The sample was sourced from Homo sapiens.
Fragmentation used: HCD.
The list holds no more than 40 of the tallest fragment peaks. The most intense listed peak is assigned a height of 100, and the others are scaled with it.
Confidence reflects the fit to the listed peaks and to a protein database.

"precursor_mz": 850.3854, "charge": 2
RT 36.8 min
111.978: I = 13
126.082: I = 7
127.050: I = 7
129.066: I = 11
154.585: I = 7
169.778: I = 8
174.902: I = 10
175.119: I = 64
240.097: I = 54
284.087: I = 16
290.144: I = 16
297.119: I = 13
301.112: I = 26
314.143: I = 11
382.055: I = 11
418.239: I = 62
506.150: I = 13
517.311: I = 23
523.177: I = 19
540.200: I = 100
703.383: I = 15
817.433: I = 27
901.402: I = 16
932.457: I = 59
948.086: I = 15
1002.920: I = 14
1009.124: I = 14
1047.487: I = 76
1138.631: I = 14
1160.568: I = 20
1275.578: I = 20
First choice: (-17.03)-QQGQDIDDNWVKDR
P(correct): 0.99
Could also be: none
Calculated monoisotopic mass: 1698.7598 Da
Share of listed intensity explained: 78%
From protein: 45 kDa calcium-binding protein (SDF4, Q9BRK5)
Protein's organism: Homo sapiens
Measured neutral mass: 1698.756 Da
Order taken from the database: Q1-Q2
Identified fragments: y1 175.119 | y2 290.144 | y3 418.239 | y4 517.311 | y5 703.383 | y6 817.433 | y7 932.457 | y8 1047.487 | y9 1160.568 | y10 1275.578 | b2 240.097 | b3 297.119 | b5 540.200 | b5-NH3 523.177 | int. GQD 301.112 | int. QGQ 314.143